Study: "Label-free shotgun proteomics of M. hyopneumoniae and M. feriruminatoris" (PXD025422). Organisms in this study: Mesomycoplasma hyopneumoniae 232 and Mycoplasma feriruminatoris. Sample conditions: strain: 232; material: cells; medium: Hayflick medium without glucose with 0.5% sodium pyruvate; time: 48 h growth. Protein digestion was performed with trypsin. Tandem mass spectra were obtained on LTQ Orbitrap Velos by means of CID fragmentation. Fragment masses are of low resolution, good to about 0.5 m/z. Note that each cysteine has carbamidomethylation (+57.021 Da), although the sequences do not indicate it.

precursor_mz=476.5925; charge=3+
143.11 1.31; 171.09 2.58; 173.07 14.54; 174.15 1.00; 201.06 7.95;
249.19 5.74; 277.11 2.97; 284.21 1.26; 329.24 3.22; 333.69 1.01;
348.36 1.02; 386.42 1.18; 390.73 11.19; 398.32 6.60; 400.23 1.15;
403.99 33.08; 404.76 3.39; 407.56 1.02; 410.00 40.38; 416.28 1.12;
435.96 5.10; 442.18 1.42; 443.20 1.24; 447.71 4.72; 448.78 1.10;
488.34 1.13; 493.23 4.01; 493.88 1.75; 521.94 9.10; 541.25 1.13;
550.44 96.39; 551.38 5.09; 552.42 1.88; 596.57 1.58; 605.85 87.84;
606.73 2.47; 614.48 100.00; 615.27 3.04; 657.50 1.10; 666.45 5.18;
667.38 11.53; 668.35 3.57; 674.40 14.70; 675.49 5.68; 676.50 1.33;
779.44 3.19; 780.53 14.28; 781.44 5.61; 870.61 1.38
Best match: SLQGGN[+0.9840]GFHIVGLK
Posterior probability: 98%
Not ruled out: none found
PTMs: deamidation on N6; Bonds covered: 7 of 13; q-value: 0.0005; From protein: DUF1410 domain-containing protein (mhp446, Q600K9); Position in protein: 1877-1890; Species: Mesomycoplasma hyopneumoniae; Observed mass: 1426.756 Da
Ion assignments: 173.07 a2, 201.06 b2, 329.24 b3, 410.00 y12 3+, 435.96 y8 2+, 447.71 y13 3+, 493.23 y9 2+, 521.94 y10 2+, 550.44 y11 2+, 614.48 y12 2+, 666.45 y6